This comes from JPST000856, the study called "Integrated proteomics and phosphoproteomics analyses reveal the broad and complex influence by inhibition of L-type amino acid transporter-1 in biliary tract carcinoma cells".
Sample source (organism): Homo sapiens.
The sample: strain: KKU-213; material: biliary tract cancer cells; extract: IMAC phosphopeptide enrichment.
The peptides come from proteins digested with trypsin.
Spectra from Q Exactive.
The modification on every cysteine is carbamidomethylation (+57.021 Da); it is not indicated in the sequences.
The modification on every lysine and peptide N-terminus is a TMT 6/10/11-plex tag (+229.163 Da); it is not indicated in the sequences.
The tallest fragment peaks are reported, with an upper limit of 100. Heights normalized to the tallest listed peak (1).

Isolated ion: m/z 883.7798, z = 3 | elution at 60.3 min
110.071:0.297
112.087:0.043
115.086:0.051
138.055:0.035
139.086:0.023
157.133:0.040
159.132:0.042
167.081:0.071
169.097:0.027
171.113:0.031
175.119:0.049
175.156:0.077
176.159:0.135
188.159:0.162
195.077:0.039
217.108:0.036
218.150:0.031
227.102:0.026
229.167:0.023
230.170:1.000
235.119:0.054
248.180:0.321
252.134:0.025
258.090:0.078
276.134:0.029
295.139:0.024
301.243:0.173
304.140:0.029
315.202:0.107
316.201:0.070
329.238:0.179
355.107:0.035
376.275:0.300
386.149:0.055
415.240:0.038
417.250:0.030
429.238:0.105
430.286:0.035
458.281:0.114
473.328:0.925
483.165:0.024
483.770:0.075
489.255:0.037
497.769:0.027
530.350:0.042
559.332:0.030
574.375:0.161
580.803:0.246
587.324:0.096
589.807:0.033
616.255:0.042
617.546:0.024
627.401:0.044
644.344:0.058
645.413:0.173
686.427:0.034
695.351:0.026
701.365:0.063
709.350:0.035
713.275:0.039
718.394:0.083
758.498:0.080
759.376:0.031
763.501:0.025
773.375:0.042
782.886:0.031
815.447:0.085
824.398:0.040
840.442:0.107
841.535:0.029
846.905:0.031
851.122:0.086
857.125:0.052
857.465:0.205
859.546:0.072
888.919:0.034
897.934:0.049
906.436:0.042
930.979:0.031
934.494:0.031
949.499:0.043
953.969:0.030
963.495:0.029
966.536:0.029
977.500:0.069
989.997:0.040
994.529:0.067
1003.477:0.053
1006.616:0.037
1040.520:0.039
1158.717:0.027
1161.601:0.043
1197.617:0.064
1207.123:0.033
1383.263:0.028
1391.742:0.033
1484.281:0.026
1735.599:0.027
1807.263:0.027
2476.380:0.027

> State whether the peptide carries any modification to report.
Yes, report phosphorylation on S9.

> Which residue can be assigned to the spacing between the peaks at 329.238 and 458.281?
The difference is 129.043, which corresponds to glutamate (E), residue mass 129.043.

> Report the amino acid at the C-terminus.
Lysine, K.

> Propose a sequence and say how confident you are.
- VEEGGRHPS(ph)PCQFTIATPK - firm

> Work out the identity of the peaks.
cleaved tag at 230.17 | y2 at 473.33 | y1 at 376.28 | immonium H at 110.07 | b9-H3PO4++ at 580.80 | b6 at 857.47 | b1 at 329.24 | y4 at 645.41 | a1 at 301.24 | y3 at 574.38 | b2 at 458.28 | b6-NH3 at 840.44 | b6++ at 429.24 | b3 at 587.32 | parent-H3PO4+++ at 851.12 | y5 at 758.50 | internal PC at 258.09 | y6 at 859.55 | b7-NH3 at 977.50 | b7 at 994.53 | b5 at 701.37 | b4 at 644.34 | internal PCQ at 386.15 | internal HP at 235.12 | y4-H2O at 627.40 | immonium R-NH3 at 112.09 | b12-H3PO4++ at 773.38 | b7-NH3++ at 489.26 | y7 at 1006.62 | a2 at 430.29 | b11-H3PO4++ at 709.35 | y10 at 1391.74 | b13-H3PO4++ at 846.91 | b15-H3PO4++ at 953.97 | a3 at 559.33 | a7 at 966.54 | internal QF at 276.13 | y6-H2O at 841.54 | b7++ at 497.77